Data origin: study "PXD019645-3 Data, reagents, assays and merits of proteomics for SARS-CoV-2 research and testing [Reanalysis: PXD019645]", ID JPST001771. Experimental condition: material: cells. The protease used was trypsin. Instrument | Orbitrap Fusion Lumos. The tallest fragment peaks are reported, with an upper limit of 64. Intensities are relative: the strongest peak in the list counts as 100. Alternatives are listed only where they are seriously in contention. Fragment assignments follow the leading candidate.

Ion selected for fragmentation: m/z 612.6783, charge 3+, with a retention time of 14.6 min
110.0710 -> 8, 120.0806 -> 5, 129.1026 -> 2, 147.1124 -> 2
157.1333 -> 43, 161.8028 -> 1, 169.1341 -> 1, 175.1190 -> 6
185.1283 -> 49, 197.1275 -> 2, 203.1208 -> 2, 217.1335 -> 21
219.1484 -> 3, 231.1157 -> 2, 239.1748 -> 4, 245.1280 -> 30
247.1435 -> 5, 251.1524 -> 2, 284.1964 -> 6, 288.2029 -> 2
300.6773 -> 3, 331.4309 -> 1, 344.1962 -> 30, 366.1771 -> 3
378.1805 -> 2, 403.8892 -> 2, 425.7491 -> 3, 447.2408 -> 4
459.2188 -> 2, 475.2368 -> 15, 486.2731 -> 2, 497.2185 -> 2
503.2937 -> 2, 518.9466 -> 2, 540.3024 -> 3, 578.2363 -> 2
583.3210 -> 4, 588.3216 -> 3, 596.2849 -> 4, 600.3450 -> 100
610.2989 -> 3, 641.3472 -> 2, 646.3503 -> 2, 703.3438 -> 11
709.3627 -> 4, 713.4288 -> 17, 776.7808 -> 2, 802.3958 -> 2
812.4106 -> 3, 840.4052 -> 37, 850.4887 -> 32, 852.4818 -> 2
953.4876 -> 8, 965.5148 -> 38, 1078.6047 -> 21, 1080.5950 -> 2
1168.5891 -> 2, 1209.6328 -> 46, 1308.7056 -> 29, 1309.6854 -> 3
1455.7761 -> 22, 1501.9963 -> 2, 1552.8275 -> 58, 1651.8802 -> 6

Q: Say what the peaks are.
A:
mz,ion
175.1190,y1
288.2029,y2
503.2937,y4
600.3450,y5
300.6773,y5++
713.4288,y6
850.4887,y7
425.7491,y7++
965.5148,y8
1078.6047,y9
1209.6328,y10
1308.7056,y11
1455.7761,y12
1552.8275,y13
185.1283,b2
284.1964,b3
583.3210,y5-NH3
646.3503,y11-NH3++
157.1333,a2
169.1341,int. VP-CO
197.1275,int. VP
203.1208,int. VM-CO
217.1335,int. PF-CO
219.1484,int. FV-CO
231.1157,int. VM
245.1280,int. PF
247.1435,int. FV
251.1524,int. HI
344.1962,int. VPF
366.1771,int. IDH
475.2368,int. PFVM
497.2185,int. MIDH
588.3216,int. PFVMI
703.3438,int. PFVMID
110.0710,Imm-H
120.0806,Imm-F

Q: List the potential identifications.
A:
1. ALVPFVMIDHIPNTIR (very high)

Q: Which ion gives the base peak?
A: The ion observed at m/z 600.3450 is y5. It represents the last 5 residues (PNTIR), charge 1+.

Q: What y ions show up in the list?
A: y1, y2, y4, y5, y6, y7, y8, y9, y10, y11, y12 and y13.

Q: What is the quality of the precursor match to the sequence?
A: The deviation from the calculated m/z of 612.6782 is +0.2 ppm.

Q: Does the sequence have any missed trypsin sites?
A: None were missed.